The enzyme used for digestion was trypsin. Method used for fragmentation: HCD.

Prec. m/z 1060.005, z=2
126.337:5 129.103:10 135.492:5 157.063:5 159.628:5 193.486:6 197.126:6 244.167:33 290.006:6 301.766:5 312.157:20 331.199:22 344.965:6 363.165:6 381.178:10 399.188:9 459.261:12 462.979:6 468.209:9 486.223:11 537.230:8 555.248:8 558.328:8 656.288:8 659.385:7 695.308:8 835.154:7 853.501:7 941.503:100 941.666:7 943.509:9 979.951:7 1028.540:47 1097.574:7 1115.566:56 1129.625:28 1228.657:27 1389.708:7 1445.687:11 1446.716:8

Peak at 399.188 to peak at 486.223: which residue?
Measured gap 87.035 versus residue mass 87.032: a match to serine (S).

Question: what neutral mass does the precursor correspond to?
2117.995 Da, i.e. (m/z − 1.00728) × 2.

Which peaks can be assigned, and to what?
941.503  y(9)
1115.566  y(11)
1028.540  y(10)
244.167  y(2)
1228.657  y(12)
331.199  y(3)
312.157  b(3)
459.261  y(4)
1445.687  y(14)
486.223  b(5)
129.103  y(1)-H2O
381.178  b(4)-H2O
399.188  b(4)
468.209  b(5)-H2O
656.288  b(7)-H2O
558.328  y(5)
555.248  b(6)-H2O
659.385  y(6)
1097.574  y(11)-H2O
197.126  a(2)

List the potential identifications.
[Gln->pyro-Glu]-QISSSSTGC[Carbamidomethyl]LSSPNATVQSPK, firm, 99%

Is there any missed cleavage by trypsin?
No site was missed.

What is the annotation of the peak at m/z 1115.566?
Ion: y(11). m/z: 1115.566. Corresponds to the last 11 residues (SSPNATVQSPK), charge 1+.